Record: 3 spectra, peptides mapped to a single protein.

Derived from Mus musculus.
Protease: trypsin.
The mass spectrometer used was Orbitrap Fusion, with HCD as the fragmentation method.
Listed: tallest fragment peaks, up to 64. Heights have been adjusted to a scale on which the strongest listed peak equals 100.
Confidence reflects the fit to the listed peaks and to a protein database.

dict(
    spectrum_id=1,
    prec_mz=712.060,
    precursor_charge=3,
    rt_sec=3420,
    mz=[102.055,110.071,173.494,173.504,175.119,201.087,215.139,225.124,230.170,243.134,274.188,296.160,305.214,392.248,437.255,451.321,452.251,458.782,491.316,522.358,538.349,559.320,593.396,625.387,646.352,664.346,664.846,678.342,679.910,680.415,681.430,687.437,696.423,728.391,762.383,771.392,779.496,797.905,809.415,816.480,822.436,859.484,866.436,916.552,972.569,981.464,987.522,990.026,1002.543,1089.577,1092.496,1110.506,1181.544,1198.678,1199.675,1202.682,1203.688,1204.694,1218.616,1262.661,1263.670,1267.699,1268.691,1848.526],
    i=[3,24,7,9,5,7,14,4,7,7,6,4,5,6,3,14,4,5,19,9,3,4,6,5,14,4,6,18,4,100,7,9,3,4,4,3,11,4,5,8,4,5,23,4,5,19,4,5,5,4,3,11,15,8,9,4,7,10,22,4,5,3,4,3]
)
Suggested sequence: (tmtpro)-SVPVEGESEHVSAAK(tmtpro) [0.99]
Peaks accounted for:
y1: 451.321
y2: 522.358
y3: 593.396
y5: 779.496
y6: 916.552
y6²⁺: 458.782
y13²⁺: 822.436
b1: 392.248
b2: 491.316
b4: 687.437
b5: 816.480
b7: 1002.543
b8: 1089.577
b9: 1218.616
b10²⁺: 678.342
b12²⁺: 771.392
b12-H2O²⁺: 762.383
b13-H2O²⁺: 797.905
immonium E: 102.055
immonium H: 110.071
tag ion: 305.214
Probable co-eluting peptide: (tmtpro)-M(ox)IYASSK(tmtpro), 2+, precursor 712.41. Ions: y2 538.349, y3 625.387, y4 696.423, y5 859.484, y6 972.569

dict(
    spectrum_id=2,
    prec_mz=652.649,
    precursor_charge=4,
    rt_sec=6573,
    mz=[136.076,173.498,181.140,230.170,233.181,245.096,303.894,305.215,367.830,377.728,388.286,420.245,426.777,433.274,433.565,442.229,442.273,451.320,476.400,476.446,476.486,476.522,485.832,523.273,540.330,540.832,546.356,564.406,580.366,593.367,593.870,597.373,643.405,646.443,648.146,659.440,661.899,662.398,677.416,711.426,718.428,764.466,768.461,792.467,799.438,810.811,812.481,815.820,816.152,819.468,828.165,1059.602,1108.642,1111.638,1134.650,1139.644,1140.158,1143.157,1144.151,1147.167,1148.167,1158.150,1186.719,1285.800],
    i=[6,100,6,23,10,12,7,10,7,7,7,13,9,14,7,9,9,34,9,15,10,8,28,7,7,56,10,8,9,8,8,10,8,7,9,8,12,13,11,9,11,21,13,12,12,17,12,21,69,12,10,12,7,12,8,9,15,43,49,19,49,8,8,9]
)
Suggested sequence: (tmtpro)-DK(tmtpro)LDLEVTDSK(tmtpro)K(tmtpro) [0.99]
Peaks accounted for:
y1: 451.320
y3²⁺: 485.832
y5: 1186.719
y5²⁺: 593.870
y6: 1285.800
y6²⁺: 643.405
y8²⁺: 764.466
b1: 420.245
b2²⁺: 426.777
b4²⁺: 540.832
b5²⁺: 597.373
b6²⁺: 661.899
b7²⁺: 711.426
b9²⁺: 819.468
precursor-H2O⁴⁺: 648.146
tag ion: 305.215
b6²⁺ M+1: 662.398

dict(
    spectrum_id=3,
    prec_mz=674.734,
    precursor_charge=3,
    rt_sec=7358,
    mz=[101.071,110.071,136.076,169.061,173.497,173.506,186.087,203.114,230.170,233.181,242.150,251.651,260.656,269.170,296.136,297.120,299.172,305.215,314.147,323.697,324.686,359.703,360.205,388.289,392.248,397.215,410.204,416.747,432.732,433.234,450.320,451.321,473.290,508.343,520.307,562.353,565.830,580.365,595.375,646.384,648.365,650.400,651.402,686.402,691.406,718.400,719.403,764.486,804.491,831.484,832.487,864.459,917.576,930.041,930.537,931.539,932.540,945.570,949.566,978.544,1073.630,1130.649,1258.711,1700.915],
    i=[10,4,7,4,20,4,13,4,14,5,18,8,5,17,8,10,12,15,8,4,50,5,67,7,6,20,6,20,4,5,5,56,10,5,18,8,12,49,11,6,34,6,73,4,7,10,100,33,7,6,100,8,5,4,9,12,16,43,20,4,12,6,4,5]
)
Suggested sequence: (tmtpro)-SQQALLQGQLAEK(tmtpro) [0.99]
Peaks accounted for:
y1: 451.321
y2: 580.365
y3: 651.402
y4: 764.486
y6: 949.566
b1: 392.248
b2: 520.307
b3: 648.365
b4: 719.403
b5: 832.487
b6: 945.570
b7: 1073.630
b8: 1130.649
b9: 1258.711
y2-H2O: 562.353
y6-NH3: 932.540
a4: 691.406
a5: 804.491
a6: 917.576
internal QG: 186.087
internal LQ: 242.150
internal LQG: 299.172
internal QGQ: 314.147
immonium Q: 101.071
tag ion: 305.215

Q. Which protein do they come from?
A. General vesicular transport factor p115 (Uso1, Q9Z1Z0).

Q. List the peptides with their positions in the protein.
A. SQQALLQGQLAEK (744-756), SVPVEGESEHVSAAK (828-842), DKLDLEVTDSKK (893-904).

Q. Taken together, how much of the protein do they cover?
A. Coverage = 40/959 residues = 4%.